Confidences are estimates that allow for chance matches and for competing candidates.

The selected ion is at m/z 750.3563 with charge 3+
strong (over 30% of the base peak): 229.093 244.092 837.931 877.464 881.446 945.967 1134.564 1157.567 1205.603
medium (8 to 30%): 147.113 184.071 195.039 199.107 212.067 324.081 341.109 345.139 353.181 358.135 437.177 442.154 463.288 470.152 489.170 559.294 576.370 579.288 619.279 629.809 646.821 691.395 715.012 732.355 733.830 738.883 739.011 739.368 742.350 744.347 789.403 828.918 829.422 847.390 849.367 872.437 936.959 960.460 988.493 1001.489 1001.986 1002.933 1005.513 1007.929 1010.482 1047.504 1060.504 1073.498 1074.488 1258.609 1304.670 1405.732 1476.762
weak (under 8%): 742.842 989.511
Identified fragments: y16++ 837.93, y11 1205.60, y17++ 881.45, b2 229.09, y8 877.46, y10 1134.56, internal NE 244.09, y18++ 945.97, b2-NH3 212.07, y12 1304.67, b3 358.14, b3-NH3 341.11, y9 1005.51, y19++ 1010.48, y4 463.29, y19-NH3++ 1001.99, y18-H2O++ 936.96, y1 147.11, b4-NH3 470.15, y9-NH3 988.49, y19-H2O++ 1001.49, y17-H2O++ 872.44, y5 576.37, y16-NH3++ 829.42, y15++ 789.40, precursor-NH3+++ 744.35, y6 691.40, internal PT 199.11, y14 1476.76, y16-H2O++ 828.92, y14++ 738.88
Likeliest peptide: NNEESPTATVAEQGEDITSKK at M+1
Match probability: 90%
Alternatives: none
PTMs: none
Formula: C91H150N26O40
Theoretical neutral mass: 2247.0503 Da
Intensity explained: 63%
Cleavages seen: 15 of 20
From protein: Peptidyl-prolyl cis-trans isomerase FKBP5 (FKBP5, Q13451)
Location: 9-29
Taxon: Homo sapiens
Order not fixed by the main ion series: A8-T9, G14-E15, T18-K20

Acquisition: The sample was sourced from Homo sapiens. Sample details: strain: NB4; material: cells; medium: RPMI-1640; method: label-free nanoLC-MS/MS, Q Exactive, Top10 HCD. The peptides result from digestion with trypsin. Fragmentation was carried out by HCD.